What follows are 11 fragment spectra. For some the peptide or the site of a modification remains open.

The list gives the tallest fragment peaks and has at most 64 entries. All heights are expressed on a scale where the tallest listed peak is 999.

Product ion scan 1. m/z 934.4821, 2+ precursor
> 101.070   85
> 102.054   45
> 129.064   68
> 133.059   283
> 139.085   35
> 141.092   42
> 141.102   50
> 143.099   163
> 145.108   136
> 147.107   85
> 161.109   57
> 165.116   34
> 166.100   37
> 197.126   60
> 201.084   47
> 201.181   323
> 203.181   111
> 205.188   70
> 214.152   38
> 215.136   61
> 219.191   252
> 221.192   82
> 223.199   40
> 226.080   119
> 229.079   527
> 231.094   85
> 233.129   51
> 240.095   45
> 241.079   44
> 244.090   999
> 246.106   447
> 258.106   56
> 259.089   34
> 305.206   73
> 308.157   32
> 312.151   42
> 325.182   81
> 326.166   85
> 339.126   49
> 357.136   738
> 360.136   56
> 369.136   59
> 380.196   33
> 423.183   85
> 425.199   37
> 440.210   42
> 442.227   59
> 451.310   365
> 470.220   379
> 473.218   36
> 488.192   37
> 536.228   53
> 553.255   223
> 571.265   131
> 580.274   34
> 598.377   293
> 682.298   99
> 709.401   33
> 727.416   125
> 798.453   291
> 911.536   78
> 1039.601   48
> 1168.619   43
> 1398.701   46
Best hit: [Acetyl]-ADQLTEEQIAEFK[iTRAQ8plex]
Estimated probability: 99%
Theoretical neutral mass: 1866.9518 Da
Intensity explained: 62%
Observed mass: 1866.950 Da
Fragment matches: 101.070 -> Q immonium, 102.054 -> E immonium, 197.126 -> int LT-H2O, 201.084 -> a2, 215.136 -> int LT, 229.079 -> b2, 231.094 -> int TE, 240.095 -> int EQ-H2O, 241.079 -> int EE-H2O, 244.090 -> int DQ, 258.106 -> int EQ, 259.089 -> int EE, 339.126 -> b3-H2O, 357.136 -> b3, 360.136 -> int TEE, 442.227 -> a4, 451.310 -> y1, 470.220 -> b4, 473.218 -> int LTEE, 488.192 -> int TEEQ, 553.255 -> b5-H2O, 571.265 -> b5, 598.377 -> y2, 682.298 -> b6-H2O, 709.401 -> y3-H2O, 727.416 -> y3, 798.453 -> y4, 911.536 -> y5, 1039.601 -> y6, 1168.619 -> y7, 1398.701 -> y9

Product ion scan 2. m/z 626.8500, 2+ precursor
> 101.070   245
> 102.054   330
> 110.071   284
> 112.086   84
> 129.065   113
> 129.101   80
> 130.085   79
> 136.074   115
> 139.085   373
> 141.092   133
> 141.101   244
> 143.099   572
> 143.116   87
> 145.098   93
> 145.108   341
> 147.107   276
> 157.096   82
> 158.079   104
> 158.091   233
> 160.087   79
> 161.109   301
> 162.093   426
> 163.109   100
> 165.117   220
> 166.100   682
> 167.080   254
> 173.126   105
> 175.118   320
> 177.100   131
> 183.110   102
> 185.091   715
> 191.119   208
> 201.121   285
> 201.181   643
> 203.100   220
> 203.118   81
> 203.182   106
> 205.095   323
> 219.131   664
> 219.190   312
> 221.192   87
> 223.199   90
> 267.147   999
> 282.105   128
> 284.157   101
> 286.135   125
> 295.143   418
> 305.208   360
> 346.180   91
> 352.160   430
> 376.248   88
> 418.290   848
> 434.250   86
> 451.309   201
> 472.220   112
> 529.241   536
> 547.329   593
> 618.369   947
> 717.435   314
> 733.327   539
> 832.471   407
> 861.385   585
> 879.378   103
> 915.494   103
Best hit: [iTRAQ8plex]-IEAVDTTTV
Estimated probability: 99%
Theoretical neutral mass: 1251.6865 Da
Intensity explained: 27%
Observed mass: 1251.685 Da
Fragment matches: 102.054 -> E immonium, 201.121 -> y2-H2O, 219.131 -> y2, 286.135 -> int AVD, 305.208 -> tag ion, 418.290 -> b1, 547.329 -> b2, 618.369 -> b3, 717.435 -> b4, 832.471 -> b5, 915.494 -> b6-H2O

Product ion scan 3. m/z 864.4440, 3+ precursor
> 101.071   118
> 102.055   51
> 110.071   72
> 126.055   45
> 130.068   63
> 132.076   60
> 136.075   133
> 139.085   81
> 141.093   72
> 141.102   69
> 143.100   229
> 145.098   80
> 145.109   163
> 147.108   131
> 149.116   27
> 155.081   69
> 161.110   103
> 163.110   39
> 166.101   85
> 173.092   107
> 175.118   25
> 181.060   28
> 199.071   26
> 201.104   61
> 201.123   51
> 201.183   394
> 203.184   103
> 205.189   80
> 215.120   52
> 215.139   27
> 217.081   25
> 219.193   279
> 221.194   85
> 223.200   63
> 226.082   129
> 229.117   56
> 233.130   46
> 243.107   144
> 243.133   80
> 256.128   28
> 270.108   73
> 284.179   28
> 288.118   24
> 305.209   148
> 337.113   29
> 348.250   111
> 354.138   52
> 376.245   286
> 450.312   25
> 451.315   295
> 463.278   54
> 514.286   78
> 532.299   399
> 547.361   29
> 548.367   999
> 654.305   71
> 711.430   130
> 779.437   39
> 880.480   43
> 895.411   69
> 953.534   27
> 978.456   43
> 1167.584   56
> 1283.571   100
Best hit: [iTRAQ8plex]-ASS[Phospho]PPATATDILENQYPK[iTRAQ8plex]
Estimated probability: 98%
Theoretical neutral mass: 2590.3141 Da
Intensity explained: 45%
Observed mass: 2590.310 Da
Fragment matches: 101.071 -> Q immonium, 102.055 -> E immonium, 136.075 -> Y immonium, 270.108 -> int ATD-H2O, 288.118 -> int ATD, 305.209 -> tag ion, 348.250 -> a1, 376.245 -> b1, 451.315 -> y1, 463.278 -> b2, 532.299 -> b3-H3PO4, 548.367 -> y2, 711.430 -> y3, 895.411 -> b6, 953.534 -> y5, 978.456 -> b7-H2O, 1283.571 -> b10

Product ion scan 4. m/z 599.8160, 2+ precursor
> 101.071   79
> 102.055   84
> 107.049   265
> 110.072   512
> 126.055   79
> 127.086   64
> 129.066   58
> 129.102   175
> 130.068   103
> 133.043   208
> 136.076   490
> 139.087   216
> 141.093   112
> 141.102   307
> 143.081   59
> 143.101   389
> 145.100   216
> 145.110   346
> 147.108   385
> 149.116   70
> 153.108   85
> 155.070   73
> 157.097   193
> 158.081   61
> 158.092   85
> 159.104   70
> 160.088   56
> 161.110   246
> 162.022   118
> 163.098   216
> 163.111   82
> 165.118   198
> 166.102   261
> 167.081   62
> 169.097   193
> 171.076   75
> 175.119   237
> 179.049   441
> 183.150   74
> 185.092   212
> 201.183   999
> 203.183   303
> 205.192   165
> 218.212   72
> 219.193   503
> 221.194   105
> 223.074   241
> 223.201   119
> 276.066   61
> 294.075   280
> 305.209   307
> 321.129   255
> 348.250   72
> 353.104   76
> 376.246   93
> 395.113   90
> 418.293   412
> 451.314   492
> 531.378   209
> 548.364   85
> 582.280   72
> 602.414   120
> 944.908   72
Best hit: [iTRAQ8plex]-LLATTTDC[Carbamidomethyl]
Estimated probability: 90%
Theoretical neutral mass: 1197.6218 Da
Intensity explained: 16%
Observed mass: 1197.617 Da
Fragment matches: 133.043 -> C(cam) immonium, 179.049 -> y1, 276.066 -> y2-H2O, 294.075 -> y2, 305.209 -> tag ion, 418.293 -> b1, 531.378 -> b2, 602.414 -> b3

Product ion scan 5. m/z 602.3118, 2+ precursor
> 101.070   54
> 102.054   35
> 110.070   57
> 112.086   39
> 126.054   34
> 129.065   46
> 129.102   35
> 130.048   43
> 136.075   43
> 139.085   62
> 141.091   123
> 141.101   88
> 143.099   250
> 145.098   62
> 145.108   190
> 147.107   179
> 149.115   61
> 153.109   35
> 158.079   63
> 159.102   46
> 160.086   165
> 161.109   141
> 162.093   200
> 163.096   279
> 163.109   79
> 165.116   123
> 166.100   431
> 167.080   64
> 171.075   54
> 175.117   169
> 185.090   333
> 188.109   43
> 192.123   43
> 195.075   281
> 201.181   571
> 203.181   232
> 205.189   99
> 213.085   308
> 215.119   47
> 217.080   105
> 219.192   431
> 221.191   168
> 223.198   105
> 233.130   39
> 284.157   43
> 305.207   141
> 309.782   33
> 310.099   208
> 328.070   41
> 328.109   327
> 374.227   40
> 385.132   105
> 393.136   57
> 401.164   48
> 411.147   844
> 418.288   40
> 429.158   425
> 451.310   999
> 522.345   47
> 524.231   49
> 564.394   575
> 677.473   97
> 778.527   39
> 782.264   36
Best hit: [Acetyl]-ST[Phospho]DTLIK[iTRAQ8plex]
Estimated probability: 55%
Lower-ranked matches: [Acetyl]-S[Phospho]TDTLIK[iTRAQ8plex] (confidence 25%); [Acetyl]-STDT[Phospho]LIK[iTRAQ8plex] (confidence 15%)
Observed mass: 1202.609 Da
Fragment matches, assuming the first: 102.054 -> a1, 130.048 -> b1, 213.085 -> b2-H3PO4, 328.109 -> b3-H3PO4, 429.158 -> b4-H3PO4, 451.310 -> y1, 564.394 -> y2, 778.527 -> y4

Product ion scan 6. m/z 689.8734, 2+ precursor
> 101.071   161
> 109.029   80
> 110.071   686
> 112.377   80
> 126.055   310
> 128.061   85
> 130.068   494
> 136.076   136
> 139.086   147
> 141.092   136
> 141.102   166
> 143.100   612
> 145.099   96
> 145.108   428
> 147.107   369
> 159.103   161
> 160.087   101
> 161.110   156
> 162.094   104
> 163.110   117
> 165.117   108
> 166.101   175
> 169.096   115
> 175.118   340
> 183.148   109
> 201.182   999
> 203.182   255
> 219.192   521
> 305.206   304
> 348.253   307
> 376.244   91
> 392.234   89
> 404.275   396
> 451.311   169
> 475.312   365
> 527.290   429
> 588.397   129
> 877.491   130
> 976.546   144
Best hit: [iTRAQ8plex]-VALPS[Phospho]PPASR
Estimated probability: 99%
Theoretical neutral mass: 1377.7324 Da
Intensity explained: 18%
Observed mass: 1377.732 Da
Fragment matches: 175.118 -> y1, 404.275 -> b1, 475.312 -> b2, 527.290 -> y5, 588.397 -> b3, 877.491 -> y9-H3PO4

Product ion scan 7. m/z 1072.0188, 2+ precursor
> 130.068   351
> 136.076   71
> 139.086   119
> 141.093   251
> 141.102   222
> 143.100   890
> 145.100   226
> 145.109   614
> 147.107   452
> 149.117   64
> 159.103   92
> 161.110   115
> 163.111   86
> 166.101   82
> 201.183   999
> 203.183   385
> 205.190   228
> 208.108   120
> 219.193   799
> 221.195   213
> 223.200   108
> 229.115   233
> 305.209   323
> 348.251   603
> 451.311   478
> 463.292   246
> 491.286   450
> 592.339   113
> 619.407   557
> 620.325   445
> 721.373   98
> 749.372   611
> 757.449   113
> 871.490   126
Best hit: [iTRAQ8plex]-WEEPFYGGSS[Phospho]PAK[iTRAQ8plex]
Estimated probability: 75%
Lower-ranked matches: [iTRAQ8plex]-WEEPFYGGS[Phospho]SPAK[iTRAQ8plex] (confidence 10%); [iTRAQ8plex]-WEEPFY[Phospho]GGSSPAK[iTRAQ8plex] (confidence 5%)
Observed mass: 2142.023 Da
Fragment matches, assuming the first: 136.076 -> Y immonium, 305.209 -> tag ion, 451.311 -> y1, 463.292 -> a1, 491.286 -> b1, 592.339 -> a2, 619.407 -> y3, 620.325 -> b2, 721.373 -> a3, 749.372 -> b3

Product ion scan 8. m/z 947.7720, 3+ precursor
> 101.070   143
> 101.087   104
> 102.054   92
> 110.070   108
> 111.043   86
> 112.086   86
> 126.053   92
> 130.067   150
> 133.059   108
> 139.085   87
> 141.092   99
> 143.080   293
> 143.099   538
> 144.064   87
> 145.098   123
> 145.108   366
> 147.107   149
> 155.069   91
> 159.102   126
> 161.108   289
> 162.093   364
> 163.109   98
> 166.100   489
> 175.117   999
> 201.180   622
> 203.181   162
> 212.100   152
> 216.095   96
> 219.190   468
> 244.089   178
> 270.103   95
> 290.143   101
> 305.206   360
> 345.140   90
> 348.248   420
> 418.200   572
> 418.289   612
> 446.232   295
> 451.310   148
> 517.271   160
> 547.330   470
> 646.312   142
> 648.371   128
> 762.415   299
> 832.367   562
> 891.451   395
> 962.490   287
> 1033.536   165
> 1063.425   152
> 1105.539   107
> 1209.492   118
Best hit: [iTRAQ8plex]-IETNEAAAAASANNFDDGELDQDR
Estimated probability: 90%
Theoretical neutral mass: 2840.3003 Da
Intensity explained: 41%
Observed mass: 2840.294 Da
Fragment matches: 101.070 -> Q immonium, 102.054 -> E immonium, 112.086 -> R-NH3 immonium, 175.117 -> y1, 290.143 -> y2, 418.200 -> y3, 418.289 -> b1, 547.330 -> b2, 646.312 -> y5, 648.371 -> b3, 762.415 -> b4, 832.367 -> y7, 891.451 -> b5, 962.490 -> b6, 1033.536 -> b7, 1209.492 -> y10

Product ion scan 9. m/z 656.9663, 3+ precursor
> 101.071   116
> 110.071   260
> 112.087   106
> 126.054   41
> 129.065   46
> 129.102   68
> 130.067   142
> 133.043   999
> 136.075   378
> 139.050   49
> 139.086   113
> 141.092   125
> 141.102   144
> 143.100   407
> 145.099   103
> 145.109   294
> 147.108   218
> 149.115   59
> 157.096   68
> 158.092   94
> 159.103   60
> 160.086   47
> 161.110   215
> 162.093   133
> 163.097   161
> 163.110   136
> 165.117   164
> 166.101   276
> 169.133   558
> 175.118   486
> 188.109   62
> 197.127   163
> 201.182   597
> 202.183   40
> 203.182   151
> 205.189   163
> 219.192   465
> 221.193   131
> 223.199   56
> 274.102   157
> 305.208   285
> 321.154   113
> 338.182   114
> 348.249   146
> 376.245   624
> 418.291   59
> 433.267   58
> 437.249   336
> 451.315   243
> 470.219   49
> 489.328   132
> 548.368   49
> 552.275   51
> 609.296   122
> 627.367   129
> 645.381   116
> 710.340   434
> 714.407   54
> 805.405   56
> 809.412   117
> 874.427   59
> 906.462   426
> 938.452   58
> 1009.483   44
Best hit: [iTRAQ8plex]-ALS[Phospho]SC[Carbamidomethyl]C[Carbamidomethyl]PVTGDVYR
Estimated probability: 60%
Lower-ranked matches: [iTRAQ8plex]-ALSS[Phospho]C[Carbamidomethyl]C[Carbamidomethyl]PVTGDVYR (confidence 40%)
Observed mass: 1967.877 Da
Fragment matches, assuming the first: 112.087 -> R-NH3 immonium, 133.043 -> C(cam) immonium, 136.075 -> Y immonium, 158.092 -> y1-NH3, 175.118 -> y1, 274.102 -> int TGD, 321.154 -> y2-NH3, 338.182 -> y2, 348.249 -> a1, 376.245 -> b1, 437.249 -> y3, 470.219 -> int PVTGD, 489.328 -> b2, 552.275 -> y4, 609.296 -> y5, 645.381 -> b4-H3PO4, 710.340 -> y6, 809.412 -> y7, 906.462 -> y8

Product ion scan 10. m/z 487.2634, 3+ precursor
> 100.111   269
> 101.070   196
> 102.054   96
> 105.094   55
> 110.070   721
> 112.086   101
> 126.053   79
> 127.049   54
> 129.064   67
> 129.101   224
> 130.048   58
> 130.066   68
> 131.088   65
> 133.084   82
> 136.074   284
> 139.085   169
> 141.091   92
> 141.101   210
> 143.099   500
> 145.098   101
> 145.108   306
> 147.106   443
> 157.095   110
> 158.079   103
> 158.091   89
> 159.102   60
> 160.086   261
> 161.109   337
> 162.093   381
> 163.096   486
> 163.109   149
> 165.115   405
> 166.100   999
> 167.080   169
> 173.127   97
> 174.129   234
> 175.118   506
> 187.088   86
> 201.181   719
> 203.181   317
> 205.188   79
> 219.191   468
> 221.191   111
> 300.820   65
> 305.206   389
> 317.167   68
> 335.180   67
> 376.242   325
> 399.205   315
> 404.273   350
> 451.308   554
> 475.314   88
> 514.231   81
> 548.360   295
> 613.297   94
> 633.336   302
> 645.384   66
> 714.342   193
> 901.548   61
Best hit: [iTRAQ8plex]-VNDLTVDHSR
Estimated probability: 90%
Theoretical neutral mass: 1458.7734 Da
Intensity explained: 18%
Observed mass: 1458.768 Da
Fragment matches: 110.070 -> H immonium, 112.086 -> R-NH3 immonium, 158.091 -> y1-NH3, 175.118 -> y1, 399.205 -> y3, 404.273 -> b1, 514.231 -> y4, 613.297 -> y5, 714.342 -> y6

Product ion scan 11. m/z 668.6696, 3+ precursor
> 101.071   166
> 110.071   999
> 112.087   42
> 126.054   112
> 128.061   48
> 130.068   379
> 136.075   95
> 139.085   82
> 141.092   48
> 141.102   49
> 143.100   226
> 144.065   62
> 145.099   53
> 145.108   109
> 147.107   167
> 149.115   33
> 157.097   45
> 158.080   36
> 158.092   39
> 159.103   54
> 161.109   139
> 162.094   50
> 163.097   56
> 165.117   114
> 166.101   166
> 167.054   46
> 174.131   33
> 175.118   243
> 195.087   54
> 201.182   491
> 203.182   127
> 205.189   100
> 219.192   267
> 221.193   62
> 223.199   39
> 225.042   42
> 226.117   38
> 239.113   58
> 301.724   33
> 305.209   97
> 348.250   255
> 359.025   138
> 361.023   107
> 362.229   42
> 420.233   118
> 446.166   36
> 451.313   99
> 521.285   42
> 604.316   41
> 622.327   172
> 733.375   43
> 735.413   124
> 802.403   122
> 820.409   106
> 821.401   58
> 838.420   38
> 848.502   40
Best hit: [iTRAQ8plex]-DTTLITHSSTTS[Phospho]VTR
Estimated probability: 20%
Lower-ranked matches: [iTRAQ8plex]-DTTLITHSS[Phospho]TTSVTR (confidence 20%); [iTRAQ8plex]-DTTLIT[Phospho]HSSTTSVTR (confidence 20%); [iTRAQ8plex]-DTTLITHSSTTSVT[Phospho]R (confidence 10%)
Observed mass: 2002.987 Da
Fragment matches, assuming the first: 110.071 -> H immonium, 112.087 -> R-NH3 immonium, 158.092 -> y1-NH3, 175.118 -> y1, 305.209 -> tag ion, 420.233 -> b1, 521.285 -> b2, 604.316 -> b3-H2O, 622.327 -> b3, 733.375 -> y7-H3PO4, 735.413 -> b4, 820.409 -> y8-H3PO4, 848.502 -> b5

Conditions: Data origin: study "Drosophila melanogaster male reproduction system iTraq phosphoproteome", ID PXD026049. The sample originates from Drosophila melanogaster. The study asks how Wolbachia (wMel) infection changes the phosphoproteome of the male reproductive system of Drosophila melanogaster, in relation to spermatogenesis. Male reproductive systems from Wolbachia-infected flies and uninfected (Wolbachia-free) flies were compared in three biological replicates each using iTRAQ labelling and phosphopeptide enrichment. Recorded for this sample: material: male reproductive system (testis, accessory gland, ejaculatory duct, ejaculatory bulb); extract: TiO2 phosphopeptide enrichment; mixed conditions: Wolbachia wMel-infected and uninfected males, 3 replicates each. Digestion was done with trypsin. The peptide ions were fragmented by HCD; the mass spectrometer was Q Exactive HF.